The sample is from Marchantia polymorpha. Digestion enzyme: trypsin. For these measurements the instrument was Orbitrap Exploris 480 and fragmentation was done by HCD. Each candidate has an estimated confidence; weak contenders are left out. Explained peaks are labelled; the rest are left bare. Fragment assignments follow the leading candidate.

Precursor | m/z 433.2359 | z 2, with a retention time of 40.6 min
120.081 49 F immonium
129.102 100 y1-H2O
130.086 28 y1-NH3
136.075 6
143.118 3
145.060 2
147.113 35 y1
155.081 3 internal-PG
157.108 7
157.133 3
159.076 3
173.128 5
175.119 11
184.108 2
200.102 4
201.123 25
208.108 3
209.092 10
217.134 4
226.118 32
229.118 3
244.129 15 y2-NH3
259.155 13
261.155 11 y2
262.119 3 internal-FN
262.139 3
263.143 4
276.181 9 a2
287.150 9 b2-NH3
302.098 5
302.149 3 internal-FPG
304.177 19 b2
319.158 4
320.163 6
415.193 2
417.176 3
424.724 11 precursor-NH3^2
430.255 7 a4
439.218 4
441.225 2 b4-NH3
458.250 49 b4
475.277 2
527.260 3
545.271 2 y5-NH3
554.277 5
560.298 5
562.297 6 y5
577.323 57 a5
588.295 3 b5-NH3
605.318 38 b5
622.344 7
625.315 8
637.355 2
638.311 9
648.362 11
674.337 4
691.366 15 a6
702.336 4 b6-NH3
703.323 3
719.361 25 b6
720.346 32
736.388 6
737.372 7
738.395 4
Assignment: RFPGFNK (very strong, 99%)
Modifications: none; Molecular formula: C41H60N12O9; Calculated monoisotopic mass: 864.4606 Da; Mass error: -3.9 ppm; Share of listed intensity explained: 65%; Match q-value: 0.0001; Stretches of unproven order: R1-F2, P3-G4